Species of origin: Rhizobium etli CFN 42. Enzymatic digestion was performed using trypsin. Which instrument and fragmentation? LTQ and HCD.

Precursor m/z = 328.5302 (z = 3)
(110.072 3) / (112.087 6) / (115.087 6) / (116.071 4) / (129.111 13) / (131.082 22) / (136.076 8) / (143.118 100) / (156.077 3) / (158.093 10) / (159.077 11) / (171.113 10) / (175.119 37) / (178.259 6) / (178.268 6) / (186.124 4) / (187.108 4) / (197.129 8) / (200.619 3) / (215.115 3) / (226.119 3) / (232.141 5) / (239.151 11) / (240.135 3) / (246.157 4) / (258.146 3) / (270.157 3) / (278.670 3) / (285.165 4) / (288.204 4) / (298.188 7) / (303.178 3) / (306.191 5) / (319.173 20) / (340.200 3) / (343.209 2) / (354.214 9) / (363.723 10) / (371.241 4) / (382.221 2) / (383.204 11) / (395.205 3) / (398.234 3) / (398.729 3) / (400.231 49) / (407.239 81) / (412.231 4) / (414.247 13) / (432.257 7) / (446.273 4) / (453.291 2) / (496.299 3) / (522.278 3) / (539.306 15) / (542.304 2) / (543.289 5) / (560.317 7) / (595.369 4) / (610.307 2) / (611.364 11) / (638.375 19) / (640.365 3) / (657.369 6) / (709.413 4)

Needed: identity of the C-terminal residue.
Arginine, written R.

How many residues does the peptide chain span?
10 amino acid residues.

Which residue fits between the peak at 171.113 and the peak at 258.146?
Measured gap 87.033 versus residue mass 87.032: a match to serine (S).

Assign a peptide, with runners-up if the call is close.
GISAVRPGAR [99%]

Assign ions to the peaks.
- 112.087: Imm-R-NH3
- 131.082: int(SA-CO)
- 143.118: a(2)
- 158.093: y(1)-NH3
- 159.077: int(SA)
- 171.113: b(2)
- 175.119: y(1)
- 200.619: y(4)^2
- 226.119: int(PGA)
- 240.135: b(3)-H2O
- 246.157: y(2)
- 258.146: b(3)
- 270.157: y(5)-NH3^2
- 278.670: y(5)^2
- 303.178: y(3)
- 363.723: y(7)^2
- 382.221: y(4)-H2O
- 383.204: y(4)-NH3
- 398.234: y(8)-H2O^2
- 398.729: y(8)-NH3^2
- 400.231: y(4)
- 407.239: y(8)^2
- 414.247: int(SAVR)
- 539.306: y(5)-NH3
- 638.375: y(6)-NH3
- 709.413: y(7)-NH3

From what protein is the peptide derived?
Methionine aminopeptidase (map1, Q2K945), residues 149 to 158.

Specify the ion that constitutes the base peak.
m/z 143.118 corresponds to a(2), i.e. the first 2 residues (GI), charge 1+, minus CO.

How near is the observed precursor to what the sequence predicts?
From the calculated m/z, 328.5297, an error of +1.6 ppm follows.